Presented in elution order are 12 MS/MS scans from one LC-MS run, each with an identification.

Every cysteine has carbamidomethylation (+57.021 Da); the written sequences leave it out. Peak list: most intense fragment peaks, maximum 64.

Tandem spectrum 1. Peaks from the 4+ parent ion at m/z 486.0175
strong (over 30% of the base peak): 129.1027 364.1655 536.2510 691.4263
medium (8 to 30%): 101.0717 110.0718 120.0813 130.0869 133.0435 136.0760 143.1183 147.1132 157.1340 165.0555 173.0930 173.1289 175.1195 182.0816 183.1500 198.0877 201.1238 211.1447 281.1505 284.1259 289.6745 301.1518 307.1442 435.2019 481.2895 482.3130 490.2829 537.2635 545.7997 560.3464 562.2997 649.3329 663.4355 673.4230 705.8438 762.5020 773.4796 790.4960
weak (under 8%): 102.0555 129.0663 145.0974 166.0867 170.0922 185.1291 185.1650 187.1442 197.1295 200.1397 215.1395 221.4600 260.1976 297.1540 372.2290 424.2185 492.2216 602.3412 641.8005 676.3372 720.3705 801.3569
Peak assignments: [(101.0717, "immonium Q"), (102.0555, "immonium E"), (129.1027, "y1-H2O"), (130.0869, "y1-NH3"), (133.0435, "immonium C(cam)"), (143.1183, "a1"), (147.1132, "y1"), (200.1397, "a2"), (307.1442, "y2"), (364.1655, "y3"), (424.2185, "b4-H2O"), (435.2019, "y4"), (536.2510, "y5"), (537.2635, "y10-NH3^2"), (545.7997, "b10-H2O^2"), (602.3412, "b11-H2O^2"), (649.3329, "y6"), (720.3705, "y7")]
Best hit: (ac)-KGDVKPLAEQIAITAGCK
P(correct): 90%
Bonds covered: 7 of 17; Source protein: Liver carboxylesterase 1 (CES1, P23141)

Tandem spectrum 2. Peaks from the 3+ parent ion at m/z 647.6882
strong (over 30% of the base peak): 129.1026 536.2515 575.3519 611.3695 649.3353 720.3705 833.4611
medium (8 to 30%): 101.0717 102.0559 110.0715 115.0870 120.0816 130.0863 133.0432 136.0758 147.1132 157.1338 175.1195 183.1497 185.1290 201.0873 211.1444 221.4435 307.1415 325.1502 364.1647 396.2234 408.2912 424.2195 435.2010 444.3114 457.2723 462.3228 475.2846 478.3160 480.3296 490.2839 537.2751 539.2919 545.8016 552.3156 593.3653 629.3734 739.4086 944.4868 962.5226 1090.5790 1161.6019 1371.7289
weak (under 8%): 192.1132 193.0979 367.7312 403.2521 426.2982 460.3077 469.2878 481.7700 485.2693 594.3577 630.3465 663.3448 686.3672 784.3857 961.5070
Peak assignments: [(101.0717, "immonium Q"), (102.0559, "immonium E"), (129.1026, "y1-H2O"), (130.0863, "y1-NH3"), (133.0432, "immonium C(cam)"), (147.1132, "y1"), (157.1338, "int(LA-CO)"), (183.1497, "int(PL-CO)"), (185.1290, "int(LA)"), (201.0873, "int(AE)"), (211.1444, "int(PL)"), (307.1415, "y2"), (325.1502, "b3-H2O"), (364.1647, "y3"), (424.2195, "b4-H2O"), (435.2010, "y4"), (481.7700, "b9-H2O^2"), (536.2515, "y5"), (537.2751, "y10-NH3^2"), (545.8016, "b10-H2O^2"), (552.3156, "b5-H2O"), (649.3353, "y6"), (686.3672, "y13^2"), (720.3705, "y7"), (833.4611, "y8"), (944.4868, "y9-NH3"), (961.5070, "y9"), (962.5226, "b9-H2O"), (1090.5790, "b10-H2O"), (1161.6019, "y11"), (1371.7289, "y13")]
Best hit: (ac)-KGDVKPLAEQIAITAGCK
P(correct): 99%
Bonds covered: 11 of 17; Source protein: Liver carboxylesterase 1 (CES1, P23141)

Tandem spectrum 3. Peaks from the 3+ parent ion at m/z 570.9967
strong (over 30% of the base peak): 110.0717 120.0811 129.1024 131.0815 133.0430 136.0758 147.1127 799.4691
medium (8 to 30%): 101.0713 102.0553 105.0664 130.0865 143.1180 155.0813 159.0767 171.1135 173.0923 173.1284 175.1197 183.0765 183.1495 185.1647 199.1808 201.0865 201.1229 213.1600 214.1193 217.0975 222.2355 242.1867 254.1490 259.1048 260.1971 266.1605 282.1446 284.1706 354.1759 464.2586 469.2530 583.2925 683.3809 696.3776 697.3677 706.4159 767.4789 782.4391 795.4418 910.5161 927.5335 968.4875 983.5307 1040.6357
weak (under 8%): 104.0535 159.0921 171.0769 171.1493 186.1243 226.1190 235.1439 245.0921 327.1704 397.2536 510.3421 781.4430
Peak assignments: [(101.0713, "immonium Q"), (102.0553, "a1"), (129.1024, "y1-H2O"), (130.0865, "y1-NH3"), (147.1127, "y1"), (173.0923, "a2"), (183.0765, "b2-H2O"), (201.0865, "b2"), (242.1867, "y2-H2O"), (259.1048, "int(GNS)"), (260.1971, "y2"), (282.1446, "b3-H2O"), (706.4159, "y13^2"), (782.4391, "y7-NH3"), (799.4691, "y7"), (1040.6357, "y9")]
Best hit: EAVGNSLIKPSLNQLK
P(correct): 90%
Bonds covered: 6 of 15; Source protein: Serine/threonine-protein kinase WNK3 (WNK3, Q9BYP7)

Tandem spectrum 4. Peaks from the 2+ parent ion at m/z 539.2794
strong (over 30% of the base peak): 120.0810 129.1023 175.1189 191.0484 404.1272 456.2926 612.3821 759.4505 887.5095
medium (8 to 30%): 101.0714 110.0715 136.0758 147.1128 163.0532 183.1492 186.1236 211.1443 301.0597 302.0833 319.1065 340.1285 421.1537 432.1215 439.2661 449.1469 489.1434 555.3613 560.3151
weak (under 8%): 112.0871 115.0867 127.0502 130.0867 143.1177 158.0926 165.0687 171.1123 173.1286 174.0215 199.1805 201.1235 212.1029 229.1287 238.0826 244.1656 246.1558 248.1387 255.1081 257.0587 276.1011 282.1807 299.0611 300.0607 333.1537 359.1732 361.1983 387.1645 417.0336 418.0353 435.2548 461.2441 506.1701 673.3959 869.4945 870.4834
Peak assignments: [(101.0714, "immonium Q"), (112.0871, "immonium R-NH3"), (120.0810, "immonium F"), (158.0926, "y1-NH3"), (163.0532, "a1"), (175.1189, "y1"), (183.1492, "int(PL-CO)"), (191.0484, "b1"), (211.1443, "int(PL)"), (229.1287, "y2-NH3"), (246.1558, "y2"), (255.1081, "b2-CH4SO"), (282.1807, "int(PLA)"), (302.0833, "b2-NH3"), (319.1065, "b2"), (333.1537, "int(QFG)"), (439.2661, "y4-NH3"), (449.1469, "b3-NH3"), (456.2926, "y4"), (506.1701, "b4-NH3"), (555.3613, "y5"), (612.3821, "y6"), (759.4505, "y7"), (870.4834, "y8-NH3"), (887.5095, "y8")]
Best hit: (carb)-M(ox)QFGVPLAR
P(correct): 99%
Bonds covered: 7 of 8; Source protein: Glutaryl-CoA dehydrogenase, mitochondrial (GCDH, Q92947)

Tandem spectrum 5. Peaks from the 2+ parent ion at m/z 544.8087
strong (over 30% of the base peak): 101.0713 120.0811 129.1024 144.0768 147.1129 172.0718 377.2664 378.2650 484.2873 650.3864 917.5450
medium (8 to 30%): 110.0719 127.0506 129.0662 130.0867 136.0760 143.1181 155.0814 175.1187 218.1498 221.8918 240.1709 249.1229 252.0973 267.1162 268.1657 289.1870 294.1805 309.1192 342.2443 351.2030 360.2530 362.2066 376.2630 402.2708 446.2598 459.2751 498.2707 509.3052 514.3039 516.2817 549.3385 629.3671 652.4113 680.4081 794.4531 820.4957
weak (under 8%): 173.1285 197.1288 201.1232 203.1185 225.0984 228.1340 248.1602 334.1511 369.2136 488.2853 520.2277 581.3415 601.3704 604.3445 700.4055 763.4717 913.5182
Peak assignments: [(101.0713, "immonium Q"), (120.0811, "immonium F"), (129.1024, "y1-H2O"), (130.0867, "y1-NH3"), (144.0768, "a1"), (147.1129, "y1"), (155.0814, "int(PG)"), (172.0718, "b1"), (201.1232, "y2-NH3"), (218.1498, "y2"), (249.1229, "int(TF)"), (252.0973, "b2-NH3"), (268.1657, "int(PGI)"), (289.1870, "y3"), (309.1192, "b3-NH3"), (362.2066, "int(ITF)"), (369.2136, "int(PGIT)"), (402.2708, "y4"), (459.2751, "y9^2"), (516.2817, "int(PGITF)"), (549.3385, "y5"), (629.3671, "int(PGITFI)"), (650.3864, "y6"), (763.4717, "y7"), (820.4957, "y8"), (917.5450, "y9")]
Best hit: (carb)-QPGITFIAAK
P(correct): 99%
Bonds covered: 9 of 9; Source protein: Cathepsin D (CTSD, P07339)

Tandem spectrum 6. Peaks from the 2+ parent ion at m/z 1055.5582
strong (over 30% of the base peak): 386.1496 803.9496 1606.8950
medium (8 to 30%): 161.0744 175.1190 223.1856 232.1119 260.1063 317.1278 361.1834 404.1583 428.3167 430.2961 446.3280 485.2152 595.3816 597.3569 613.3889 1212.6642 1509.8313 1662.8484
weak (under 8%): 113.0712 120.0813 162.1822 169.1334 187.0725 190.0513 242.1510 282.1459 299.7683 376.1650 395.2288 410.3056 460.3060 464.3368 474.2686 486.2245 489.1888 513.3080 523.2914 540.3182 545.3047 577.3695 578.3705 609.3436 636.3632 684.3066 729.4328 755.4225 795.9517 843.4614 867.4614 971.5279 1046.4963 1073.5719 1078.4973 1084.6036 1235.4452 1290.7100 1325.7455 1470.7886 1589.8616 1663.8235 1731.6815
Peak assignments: [(175.1190, "y1"), (187.0725, "int(GE)"), (190.0513, "b1"), (242.1510, "int(LQ)"), (282.1459, "int(PPS)"), (361.1834, "y3"), (395.2288, "int(PPSL)"), (474.2686, "y4"), (523.2914, "int(PPSLQ)"), (545.3047, "y5"), (729.4328, "y7"), (755.4225, "y14^2"), (803.9496, "y15^2"), (843.4614, "y8"), (971.5279, "y9"), (1084.6036, "y10"), (1212.6642, "y11"), (1325.7455, "y12"), (1509.8313, "y14"), (1589.8616, "y15-NH3"), (1606.8950, "y15")]
Best hit: (ac)-M(ox)AGSVPPSLQLQNLAALGER
P(correct): 90%
Bonds covered: 13 of 19; Source protein: Aspartate dehydrogenase domain-containing protein (ASPDH, A6ND91)

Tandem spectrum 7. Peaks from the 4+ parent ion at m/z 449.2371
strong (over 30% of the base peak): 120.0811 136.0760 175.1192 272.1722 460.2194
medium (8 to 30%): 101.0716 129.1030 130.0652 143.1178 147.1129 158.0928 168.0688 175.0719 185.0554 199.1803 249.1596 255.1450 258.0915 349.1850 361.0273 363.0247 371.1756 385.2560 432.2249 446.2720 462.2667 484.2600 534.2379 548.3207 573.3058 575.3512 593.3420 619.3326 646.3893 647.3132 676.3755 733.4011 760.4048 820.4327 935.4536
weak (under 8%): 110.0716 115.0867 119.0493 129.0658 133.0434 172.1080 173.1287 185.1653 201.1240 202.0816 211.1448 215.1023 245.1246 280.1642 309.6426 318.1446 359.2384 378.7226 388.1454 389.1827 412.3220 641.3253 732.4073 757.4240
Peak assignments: [(101.0716, "int(GA-CO)"), (129.0658, "int(GA)"), (133.0434, "immonium C(cam)"), (136.0760, "immonium Y"), (158.0928, "y1-NH3"), (175.1192, "y1"), (202.0816, "int(SGG)"), (211.1448, "b2"), (215.1023, "int(VD)"), (255.1450, "y2-NH3"), (258.0915, "int(PC)"), (272.1722, "y2"), (371.1756, "b3"), (385.2560, "y3"), (484.2600, "b4"), (534.2379, "int(PCIY)"), (548.3207, "y4"), (676.3755, "y6"), (732.4073, "a6"), (733.4011, "y7"), (760.4048, "b6"), (820.4327, "y8"), (935.4536, "y9")]
Best hit: LPCIYLVDSGGAYLPR
P(correct): 99%
Bonds covered: 12 of 15; Source protein: Methylcrotonoyl-CoA carboxylase beta chain, mitochondrial (MCCC2, Q9HCC0)

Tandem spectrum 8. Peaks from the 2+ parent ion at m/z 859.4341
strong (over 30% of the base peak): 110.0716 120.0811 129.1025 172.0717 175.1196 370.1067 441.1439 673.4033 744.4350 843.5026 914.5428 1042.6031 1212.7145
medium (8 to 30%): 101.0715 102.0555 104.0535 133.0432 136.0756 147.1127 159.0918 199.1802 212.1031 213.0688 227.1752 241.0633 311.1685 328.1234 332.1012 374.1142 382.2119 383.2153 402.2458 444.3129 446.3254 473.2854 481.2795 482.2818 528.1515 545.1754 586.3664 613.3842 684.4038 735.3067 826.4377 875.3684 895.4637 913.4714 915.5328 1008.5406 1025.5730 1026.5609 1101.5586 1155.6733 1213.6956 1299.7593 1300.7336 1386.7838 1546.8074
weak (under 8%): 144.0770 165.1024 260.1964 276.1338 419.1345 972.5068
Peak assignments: [(101.0715, "immonium Q"), (133.0432, "immonium C(cam)"), (144.0770, "a1"), (172.0717, "b1"), (175.1196, "y1"), (332.1012, "b2"), (402.2458, "y4"), (419.1345, "b3"), (473.2854, "y5"), (545.1754, "b5-H2O"), (586.3664, "y6"), (673.4033, "y7"), (744.4350, "y8"), (843.5026, "y9"), (875.3684, "b8"), (914.5428, "y10"), (1025.5730, "y11-NH3"), (1042.6031, "y11"), (1155.6733, "y12"), (1212.7145, "y13"), (1299.7593, "y14"), (1386.7838, "y15"), (1546.8074, "y16")]
Best hit: (carb)-QCSSGLQAVASIAGGIR
P(correct): 99%
Bonds covered: 14 of 16; Source protein: 3-ketoacyl-CoA thiolase, peroxisomal (ACAA1, P09110)

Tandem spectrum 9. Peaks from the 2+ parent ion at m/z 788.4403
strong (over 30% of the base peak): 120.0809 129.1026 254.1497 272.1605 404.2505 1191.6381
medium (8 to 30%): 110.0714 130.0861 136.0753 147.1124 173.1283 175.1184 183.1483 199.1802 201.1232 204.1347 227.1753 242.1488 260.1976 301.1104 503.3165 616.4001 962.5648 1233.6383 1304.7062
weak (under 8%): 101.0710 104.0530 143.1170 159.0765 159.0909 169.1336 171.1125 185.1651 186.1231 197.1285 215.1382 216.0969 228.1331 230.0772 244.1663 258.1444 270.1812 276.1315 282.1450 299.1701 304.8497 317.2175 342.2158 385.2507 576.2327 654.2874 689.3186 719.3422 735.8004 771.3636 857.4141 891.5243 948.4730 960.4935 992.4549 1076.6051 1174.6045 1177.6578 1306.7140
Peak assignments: [(101.0710, "immonium Q"), (120.0809, "immonium F"), (129.1026, "y1-H2O"), (130.0861, "y1-NH3"), (143.1170, "int(IG-CO)"), (147.1124, "y1"), (159.0765, "b2"), (171.1125, "int(IG)"), (173.1283, "int(SL-CO)"), (186.1231, "y2-H2O"), (199.1802, "int(LI-CO)"), (201.1232, "int(SL)"), (204.1347, "y2"), (227.1753, "int(LI)"), (230.0772, "int(N(deam)N)"), (242.1488, "int(QL)"), (244.1663, "a3"), (254.1497, "b3-H2O"), (258.1444, "int(SIG)"), (272.1605, "b3"), (276.1315, "int(FQ)"), (317.2175, "y3"), (385.2507, "b4"), (404.2505, "y4"), (503.3165, "y5"), (616.4001, "y6"), (891.5243, "y8"), (962.5648, "y9"), (1076.6051, "y10"), (1174.6045, "y11-NH3"), (1191.6381, "y11"), (1304.7062, "y12")]
Best hit: ASLIN(deam)NAFQLVSIGK
P(correct): 90%
Other contenders: ASLINN(deam)AFQLVSIGK, 5%
Bonds covered: 12 of 14; Source protein: Endoplasmic reticulum aminopeptidase 1 (ERAP1, Q9NZ08)

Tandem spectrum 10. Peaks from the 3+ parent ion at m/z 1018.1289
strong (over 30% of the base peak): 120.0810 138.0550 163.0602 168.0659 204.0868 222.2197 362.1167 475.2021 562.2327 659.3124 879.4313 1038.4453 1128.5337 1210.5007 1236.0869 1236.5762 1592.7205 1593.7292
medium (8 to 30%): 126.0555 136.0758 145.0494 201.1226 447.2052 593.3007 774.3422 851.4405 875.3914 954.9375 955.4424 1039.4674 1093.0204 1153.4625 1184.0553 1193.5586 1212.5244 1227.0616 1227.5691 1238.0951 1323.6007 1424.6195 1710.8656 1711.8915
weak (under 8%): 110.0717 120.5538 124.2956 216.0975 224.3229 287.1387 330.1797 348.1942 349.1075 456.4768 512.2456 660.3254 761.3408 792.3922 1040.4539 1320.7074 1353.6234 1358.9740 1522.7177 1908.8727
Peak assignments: [(110.0717, "immonium H"), (120.0810, "immonium F"), (136.0758, "immonium Y"), (512.2456, "y4"), (659.3124, "y5"), (774.3422, "y6"), (875.3914, "y7"), (1038.4453, "y8"), (1153.4625, "y9"), (1210.5007, "b11"), (1323.6007, "y11"), (1424.6195, "y12"), (1592.7205, "y14"), (1593.7292, "y14 13C")]
Best hit: (ac)-CAFISQASATMHLPATIGDYTDFYSSR
P(correct): 90%
Bonds covered: 10 of 26; Source protein: Fumarylacetoacetase (FAH, P16930)

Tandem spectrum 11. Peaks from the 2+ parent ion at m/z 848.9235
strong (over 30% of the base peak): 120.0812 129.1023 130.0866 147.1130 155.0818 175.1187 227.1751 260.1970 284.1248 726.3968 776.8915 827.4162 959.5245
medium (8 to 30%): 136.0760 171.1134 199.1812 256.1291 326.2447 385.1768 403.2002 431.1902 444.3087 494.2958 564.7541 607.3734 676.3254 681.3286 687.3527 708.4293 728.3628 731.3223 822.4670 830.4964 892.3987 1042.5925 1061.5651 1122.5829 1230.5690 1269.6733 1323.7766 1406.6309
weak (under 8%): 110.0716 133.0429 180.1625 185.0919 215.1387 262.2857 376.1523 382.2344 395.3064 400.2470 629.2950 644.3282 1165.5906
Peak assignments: [(110.0716, "immonium H"), (120.0812, "immonium F"), (129.1023, "y1-H2O"), (130.0866, "y1-NH3"), (136.0760, "immonium Y"), (147.1130, "y1"), (155.0818, "int(PG)"), (215.1387, "int(TL)"), (260.1970, "y2"), (284.1248, "int(PGE)"), (431.1902, "int(PGEF)"), (494.2958, "y4"), (607.3734, "y5"), (708.4293, "y6"), (728.3628, "y12^2"), (776.8915, "y13^2"), (822.4670, "y7"), (959.5245, "y8"), (1122.5829, "y9"), (1269.6733, "y10")]
Best hit: (carb)-TPGEFYHNTLSFLK
P(correct): 99%
Bonds covered: 11 of 13; Source protein: Tyrosine aminotransferase (TAT, P17735)

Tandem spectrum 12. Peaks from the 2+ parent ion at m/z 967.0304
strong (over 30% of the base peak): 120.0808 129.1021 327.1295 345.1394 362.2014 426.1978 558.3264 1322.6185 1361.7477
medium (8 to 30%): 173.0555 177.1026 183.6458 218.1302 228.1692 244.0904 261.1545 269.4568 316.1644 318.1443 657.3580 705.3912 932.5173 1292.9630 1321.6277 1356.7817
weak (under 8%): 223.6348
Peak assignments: [(120.0808, "immonium F"), (129.1021, "y1-H2O"), (173.0555, "b1"), (228.1692, "int(VK)"), (244.0904, "b2"), (261.1545, "y2"), (316.1644, "int(PFA)"), (327.1295, "b3-H2O"), (345.1394, "b3"), (362.2014, "y3"), (426.1978, "b4-H2O"), (558.3264, "y5"), (657.3580, "int(PFAIDI)"), (705.3912, "y6"), (1361.7477, "y12")]
Best hit: (carb)-EATVKPFAIDIFPVTNK
P(correct): 99%
Bonds covered: 8 of 16; Source protein: Inactive C-alpha-formylglycine-generating enzyme 2 (SUMF2, Q8NBJ7)

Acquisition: Species of origin: Homo sapiens. The peptides result from digestion with trypsin. Spectra were acquired by HCD fragmentation.